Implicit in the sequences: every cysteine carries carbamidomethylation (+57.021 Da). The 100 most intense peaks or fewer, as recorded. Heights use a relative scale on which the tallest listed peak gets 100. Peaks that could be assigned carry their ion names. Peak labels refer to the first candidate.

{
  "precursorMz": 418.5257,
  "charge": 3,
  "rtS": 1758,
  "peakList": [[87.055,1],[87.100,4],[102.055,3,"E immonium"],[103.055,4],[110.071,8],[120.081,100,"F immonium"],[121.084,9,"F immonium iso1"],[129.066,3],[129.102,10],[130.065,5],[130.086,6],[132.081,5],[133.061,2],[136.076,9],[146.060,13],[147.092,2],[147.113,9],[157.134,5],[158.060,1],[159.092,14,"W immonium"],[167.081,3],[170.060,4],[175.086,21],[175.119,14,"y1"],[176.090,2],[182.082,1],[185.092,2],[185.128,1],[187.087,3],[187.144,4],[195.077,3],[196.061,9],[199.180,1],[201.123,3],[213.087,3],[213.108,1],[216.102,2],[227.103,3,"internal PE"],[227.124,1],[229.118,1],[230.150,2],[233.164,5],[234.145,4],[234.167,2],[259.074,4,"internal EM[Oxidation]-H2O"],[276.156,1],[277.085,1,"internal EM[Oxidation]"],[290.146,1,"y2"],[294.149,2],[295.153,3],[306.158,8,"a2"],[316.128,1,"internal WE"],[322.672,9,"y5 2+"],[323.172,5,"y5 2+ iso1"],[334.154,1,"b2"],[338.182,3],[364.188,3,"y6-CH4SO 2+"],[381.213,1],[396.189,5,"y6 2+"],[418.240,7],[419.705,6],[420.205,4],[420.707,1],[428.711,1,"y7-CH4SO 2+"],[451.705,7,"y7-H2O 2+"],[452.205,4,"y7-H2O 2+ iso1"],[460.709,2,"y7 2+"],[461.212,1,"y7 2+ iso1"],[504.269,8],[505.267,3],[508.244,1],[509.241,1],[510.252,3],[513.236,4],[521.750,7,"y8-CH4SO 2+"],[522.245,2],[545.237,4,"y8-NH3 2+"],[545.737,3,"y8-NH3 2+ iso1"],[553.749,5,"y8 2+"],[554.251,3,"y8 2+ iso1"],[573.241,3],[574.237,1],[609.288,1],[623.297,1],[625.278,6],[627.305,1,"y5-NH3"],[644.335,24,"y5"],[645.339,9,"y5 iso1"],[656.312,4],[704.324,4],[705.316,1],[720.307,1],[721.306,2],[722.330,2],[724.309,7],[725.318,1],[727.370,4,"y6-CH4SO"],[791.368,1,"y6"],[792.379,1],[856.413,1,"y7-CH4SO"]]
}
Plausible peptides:
1. FWEM[Oxidation]PEKDR - high
Modified residues: oxidation on M4
Precursor error: +0.5 ppm
Bonds covered: 6 of 8
Source protein: ESF1 homolog (ESF1, Q9H501)
Taxon: Homo sapiens
Order taken from the database: P5-K7

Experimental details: Species of origin: Homo sapiens. The sample: strain: LoVo. Proteins were cut into peptides with trypsin. Fragmentation | HCD.